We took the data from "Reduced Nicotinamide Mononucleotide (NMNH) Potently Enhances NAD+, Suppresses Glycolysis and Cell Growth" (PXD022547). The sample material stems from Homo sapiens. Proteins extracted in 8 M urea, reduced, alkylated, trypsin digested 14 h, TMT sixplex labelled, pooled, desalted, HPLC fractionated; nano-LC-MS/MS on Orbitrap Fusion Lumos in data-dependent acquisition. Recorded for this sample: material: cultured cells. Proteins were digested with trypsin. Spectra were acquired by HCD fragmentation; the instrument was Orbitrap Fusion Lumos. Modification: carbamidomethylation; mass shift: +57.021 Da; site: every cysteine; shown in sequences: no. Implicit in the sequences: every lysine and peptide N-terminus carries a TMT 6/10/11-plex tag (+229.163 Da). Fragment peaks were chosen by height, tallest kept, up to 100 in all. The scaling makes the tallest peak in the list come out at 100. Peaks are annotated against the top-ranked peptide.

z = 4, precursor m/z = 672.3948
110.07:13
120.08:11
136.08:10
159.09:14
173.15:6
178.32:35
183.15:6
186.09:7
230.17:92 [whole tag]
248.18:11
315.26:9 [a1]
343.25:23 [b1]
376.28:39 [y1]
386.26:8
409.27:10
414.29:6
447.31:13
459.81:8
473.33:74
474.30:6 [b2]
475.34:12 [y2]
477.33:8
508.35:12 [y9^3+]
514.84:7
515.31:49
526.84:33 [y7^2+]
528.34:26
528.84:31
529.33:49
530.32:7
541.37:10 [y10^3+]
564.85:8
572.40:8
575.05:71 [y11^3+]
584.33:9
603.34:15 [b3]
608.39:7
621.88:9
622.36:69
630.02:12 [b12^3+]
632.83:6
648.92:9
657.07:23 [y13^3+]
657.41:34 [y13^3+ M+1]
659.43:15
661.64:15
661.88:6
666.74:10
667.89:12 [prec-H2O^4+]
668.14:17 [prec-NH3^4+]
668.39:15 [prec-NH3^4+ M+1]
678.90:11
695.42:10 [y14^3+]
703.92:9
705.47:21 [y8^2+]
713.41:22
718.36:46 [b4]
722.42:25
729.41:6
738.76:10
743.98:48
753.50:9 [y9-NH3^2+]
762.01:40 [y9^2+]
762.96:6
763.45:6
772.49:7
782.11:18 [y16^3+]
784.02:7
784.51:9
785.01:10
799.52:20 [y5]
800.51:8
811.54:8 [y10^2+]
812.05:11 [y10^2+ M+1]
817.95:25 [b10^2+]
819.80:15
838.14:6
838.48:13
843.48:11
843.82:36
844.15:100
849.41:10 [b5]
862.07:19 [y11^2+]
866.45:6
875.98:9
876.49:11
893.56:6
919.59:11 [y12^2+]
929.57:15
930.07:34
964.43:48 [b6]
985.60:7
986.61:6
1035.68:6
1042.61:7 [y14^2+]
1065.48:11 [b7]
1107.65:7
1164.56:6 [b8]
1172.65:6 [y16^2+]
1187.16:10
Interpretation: LMEDMDTVIKPRPQVVK
Certainty: high, 99%
Theoretical neutral mass: 2685.5530 Da | Mass error: -1.1 ppm | Explained intensity: 42% | Cleavages seen: 13 of 16 | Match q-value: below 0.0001 | Organism: Homo sapiens